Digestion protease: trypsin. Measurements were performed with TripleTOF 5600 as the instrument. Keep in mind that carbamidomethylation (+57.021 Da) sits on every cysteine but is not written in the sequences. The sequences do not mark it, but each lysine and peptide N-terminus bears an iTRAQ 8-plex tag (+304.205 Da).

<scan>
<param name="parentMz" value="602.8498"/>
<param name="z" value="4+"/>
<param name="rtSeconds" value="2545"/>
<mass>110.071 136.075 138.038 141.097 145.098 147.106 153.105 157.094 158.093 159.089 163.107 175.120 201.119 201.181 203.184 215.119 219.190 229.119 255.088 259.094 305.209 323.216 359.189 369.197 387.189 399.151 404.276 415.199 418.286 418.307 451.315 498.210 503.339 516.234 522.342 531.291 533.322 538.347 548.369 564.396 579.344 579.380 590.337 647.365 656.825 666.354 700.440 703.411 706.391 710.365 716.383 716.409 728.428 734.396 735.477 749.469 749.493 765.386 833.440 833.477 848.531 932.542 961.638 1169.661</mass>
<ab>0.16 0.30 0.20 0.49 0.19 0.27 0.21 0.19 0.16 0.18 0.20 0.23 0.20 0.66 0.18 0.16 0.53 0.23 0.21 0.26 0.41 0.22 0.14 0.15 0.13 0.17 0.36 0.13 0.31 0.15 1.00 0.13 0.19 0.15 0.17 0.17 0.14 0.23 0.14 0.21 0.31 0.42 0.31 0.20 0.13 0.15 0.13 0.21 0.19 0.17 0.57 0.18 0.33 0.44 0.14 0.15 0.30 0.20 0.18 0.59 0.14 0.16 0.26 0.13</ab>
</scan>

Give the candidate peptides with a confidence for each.
LGDGSVVEADTVIVGIGAK (near certain)

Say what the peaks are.
- y1, 451.315
- y3, 579.380
- y5, 749.493
- y7, 961.638
- b3, 590.337
- b4, 647.365
- b5, 734.396
- b6, 833.477
- b7, 932.542
- y8-NH3²⁺, 522.342
- b5-H2O, 716.383
- internal ADTV, 387.189

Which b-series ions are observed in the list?
b3, b4, b5, b6 and b7.

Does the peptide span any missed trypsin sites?
No missed cleavages.

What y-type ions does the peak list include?
y1, y3, y5 and y7.

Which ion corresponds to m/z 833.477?
The signal at m/z 833.477 is annotated b6: the first 6 residues (LGDGSV), charge 1+.